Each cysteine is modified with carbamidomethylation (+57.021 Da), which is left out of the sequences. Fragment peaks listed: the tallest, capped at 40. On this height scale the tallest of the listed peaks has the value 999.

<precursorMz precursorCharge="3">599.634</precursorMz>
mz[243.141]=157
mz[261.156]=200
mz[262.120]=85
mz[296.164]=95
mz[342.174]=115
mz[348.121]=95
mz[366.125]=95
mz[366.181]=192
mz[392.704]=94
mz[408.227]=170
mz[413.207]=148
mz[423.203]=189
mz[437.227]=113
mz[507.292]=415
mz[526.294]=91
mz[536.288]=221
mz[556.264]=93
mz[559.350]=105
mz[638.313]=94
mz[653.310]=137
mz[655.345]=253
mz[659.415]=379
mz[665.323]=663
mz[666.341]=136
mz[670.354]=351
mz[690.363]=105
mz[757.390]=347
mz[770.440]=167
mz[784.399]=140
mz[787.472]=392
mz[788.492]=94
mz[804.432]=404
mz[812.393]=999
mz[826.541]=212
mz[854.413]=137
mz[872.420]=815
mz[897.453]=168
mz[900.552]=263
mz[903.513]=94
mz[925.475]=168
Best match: DLHGIEFIDSYVFNK
Reliability: 0.99
Mods: none
Elemental formula: C84H121N19O25
Calculated mass: 1795.8781 Da
Share of listed intensity explained: 55%
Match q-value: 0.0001
Observed mass: 1795.880 Da
Labelled peaks: y2 = 261.156; FN internal = 262.120; b3 = 366.181; y3 = 408.227; b4 = 423.203; y4 = 507.292; b5 = 536.288; b6 = 665.323; y5 = 670.354; y6 = 757.390; a7 = 784.399; b7 = 812.393; y7-H2O = 854.413; y7 = 872.420; b8 = 925.475

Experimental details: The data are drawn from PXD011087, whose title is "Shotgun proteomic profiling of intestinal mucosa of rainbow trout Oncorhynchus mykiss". Sample: Oncorhynchus mykiss. Rainbow trout were bath-exposed to Yersinia ruckeri biotype 1 (CSF007-82) or biotype 2 (A7959-11), or mock-exposed to sterile broth, and the posterior intestinal mucosa was sampled to profile proteome changes. Pools of three fish form three biological replicates per group; these runs are the information-dependent acquisition runs at 3 days post exposure. Conditions of this sample: material: posterior intestinal mucosa; treatment: mock exposure (sterile tryptic soya broth); time: 3 days post exposure; extract: FASP tryptic digest. Protease for the digest: trypsin. Acquisition was done on TripleTOF 5600.